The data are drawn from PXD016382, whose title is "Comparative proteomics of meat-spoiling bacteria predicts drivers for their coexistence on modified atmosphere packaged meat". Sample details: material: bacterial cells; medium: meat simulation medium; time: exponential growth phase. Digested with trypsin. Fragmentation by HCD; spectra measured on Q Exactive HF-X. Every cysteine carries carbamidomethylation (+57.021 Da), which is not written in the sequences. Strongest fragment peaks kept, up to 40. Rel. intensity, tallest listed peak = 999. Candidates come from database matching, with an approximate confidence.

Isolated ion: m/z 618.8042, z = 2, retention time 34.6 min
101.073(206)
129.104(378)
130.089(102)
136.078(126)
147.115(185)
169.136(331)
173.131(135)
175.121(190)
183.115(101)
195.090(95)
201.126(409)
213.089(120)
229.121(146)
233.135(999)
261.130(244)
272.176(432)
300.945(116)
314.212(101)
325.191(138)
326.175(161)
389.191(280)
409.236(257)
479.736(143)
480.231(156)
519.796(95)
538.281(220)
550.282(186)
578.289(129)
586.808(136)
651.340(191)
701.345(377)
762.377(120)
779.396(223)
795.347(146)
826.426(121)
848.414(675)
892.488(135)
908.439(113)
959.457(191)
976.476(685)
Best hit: M[Oxidation]IQFYEHPR, confident, 99%
Chemical formula: C56H81N15O15S; Intensity explained: 59%; Backbone bonds with an ion: 7 of 8; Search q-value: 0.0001
Ions assigned:
101.073(206) = imm. Q
129.104(378) = ?
130.089(102) = ?
136.078(126) = imm. Y
147.115(185) = ?
169.136(331) = ?
173.131(135) = ?
175.121(190) = y1
183.115(101) = ?
195.090(95) = ?
201.126(409) = ?
213.089(120) = ?
229.121(146) = ?
233.135(999) = a2
261.130(244) = b2
272.176(432) = y2
300.945(116) = ?
314.212(101) = ?
325.191(138) = b3-64
326.175(161) = ?
389.191(280) = b3
409.236(257) = y3
479.736(143) = y7-18^2
480.231(156) = y7-17^2
519.796(95) = ?
538.281(220) = y4
550.282(186) = ?
578.289(129) = ?
586.808(136) = p-64^2
651.340(191) = ?
701.345(377) = y5
762.377(120) = ?
779.396(223) = ?
795.347(146) = ?
826.426(121) = ?
848.414(675) = y6
892.488(135) = ?
908.439(113) = ?
959.457(191) = y7-17
976.476(685) = y7